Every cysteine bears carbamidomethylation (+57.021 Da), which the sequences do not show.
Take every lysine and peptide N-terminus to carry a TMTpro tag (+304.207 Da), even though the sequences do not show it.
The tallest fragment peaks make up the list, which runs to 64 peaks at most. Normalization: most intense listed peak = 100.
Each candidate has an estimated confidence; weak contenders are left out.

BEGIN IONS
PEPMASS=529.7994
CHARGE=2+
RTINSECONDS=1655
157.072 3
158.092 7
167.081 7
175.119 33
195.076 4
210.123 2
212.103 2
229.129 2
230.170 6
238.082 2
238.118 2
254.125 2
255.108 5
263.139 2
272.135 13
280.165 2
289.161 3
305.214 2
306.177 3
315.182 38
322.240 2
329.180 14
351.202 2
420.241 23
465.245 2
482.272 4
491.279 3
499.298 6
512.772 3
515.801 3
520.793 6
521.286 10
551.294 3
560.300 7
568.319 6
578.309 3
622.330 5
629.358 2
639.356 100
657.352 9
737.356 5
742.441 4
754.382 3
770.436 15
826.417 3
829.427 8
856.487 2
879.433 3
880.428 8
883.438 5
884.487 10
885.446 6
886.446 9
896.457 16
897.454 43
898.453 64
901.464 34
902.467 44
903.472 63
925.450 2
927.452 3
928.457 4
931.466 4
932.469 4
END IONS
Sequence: DAS[Dehydrated]PINR
Est. probability: 0.90
Modified residues: dehydration on S3 | Calculated monoisotopic mass: 1057.5841 Da | Precursor mass error: +0.1 ppm | Intensity explained: 37% | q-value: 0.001
Annotation:
| m/z | ion |
|---|---|
| 175.119 | y1+ |
| 289.161 | y2+ |
| 499.298 | y4+ |
| 568.319 | y5+ |
| 639.356 | y6+ |
| 420.241 | b1+ |
| 491.279 | b2+ |
| 560.300 | b3+ |
| 657.352 | b4+ |
| 770.436 | b5+ |
| 158.092 | y1-NH3+ |
| 272.135 | y2-NH3+ |
| 482.272 | y4-NH3+ |
| 551.294 | y5-NH3+ |
| 622.330 | y6-NH3+ |
| 629.358 | a4+ |
| 742.441 | a5+ |
| 520.793 | p-H2O++ |
| 521.286 | p-NH3++ |
| 238.118 | internal AS[Dehydrated]P |
| 280.165 | internal S[Dehydrated]PI |
| 351.202 | internal AS[Dehydrated]PI |
| 305.214 | intact tag |

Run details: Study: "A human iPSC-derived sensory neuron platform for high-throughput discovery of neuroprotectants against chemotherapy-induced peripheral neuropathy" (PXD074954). Sample organism: Homo sapiens. Experimental condition: run type: fraction series; extract: Fe-NTA phosphopeptide enrichment; fraction: 7. Enzymatic digestion was performed using trypsin. Mass spectrometer Orbitrap Ascend, fragmentation HCD.